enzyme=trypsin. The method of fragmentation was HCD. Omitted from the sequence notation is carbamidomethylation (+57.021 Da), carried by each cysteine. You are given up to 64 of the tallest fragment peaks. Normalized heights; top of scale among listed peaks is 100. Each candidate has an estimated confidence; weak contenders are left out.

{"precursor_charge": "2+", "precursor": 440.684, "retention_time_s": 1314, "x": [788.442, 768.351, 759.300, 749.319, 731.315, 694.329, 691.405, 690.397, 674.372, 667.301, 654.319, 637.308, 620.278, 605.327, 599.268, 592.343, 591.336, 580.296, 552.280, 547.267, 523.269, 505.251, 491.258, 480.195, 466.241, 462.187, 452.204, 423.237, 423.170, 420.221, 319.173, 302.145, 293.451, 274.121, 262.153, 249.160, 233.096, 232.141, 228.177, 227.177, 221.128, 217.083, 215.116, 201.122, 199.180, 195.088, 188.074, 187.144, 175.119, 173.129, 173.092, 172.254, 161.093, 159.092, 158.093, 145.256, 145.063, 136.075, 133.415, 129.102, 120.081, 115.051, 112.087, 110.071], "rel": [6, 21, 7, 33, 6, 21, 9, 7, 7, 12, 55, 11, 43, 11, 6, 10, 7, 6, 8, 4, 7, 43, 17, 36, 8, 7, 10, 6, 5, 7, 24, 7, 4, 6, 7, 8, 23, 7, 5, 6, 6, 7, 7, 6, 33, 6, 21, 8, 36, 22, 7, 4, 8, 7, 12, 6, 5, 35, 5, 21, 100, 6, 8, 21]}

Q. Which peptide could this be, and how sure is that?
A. MEDWSGR
Est. probability: 0.99

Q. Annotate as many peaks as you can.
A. y1 = 175.12 | y2 = 232.14 | y3 = 319.17 | y4 = 505.25 | y5 = 620.28 | y6 = 749.32 | y1-NH3 = 158.09 | y2-NH3 = 215.12 | y3-NH3 = 302.15 | y6-H2O = 731.32 | a2 = 233.10 | R-NH3 immonium = 112.09 | W immonium = 159.09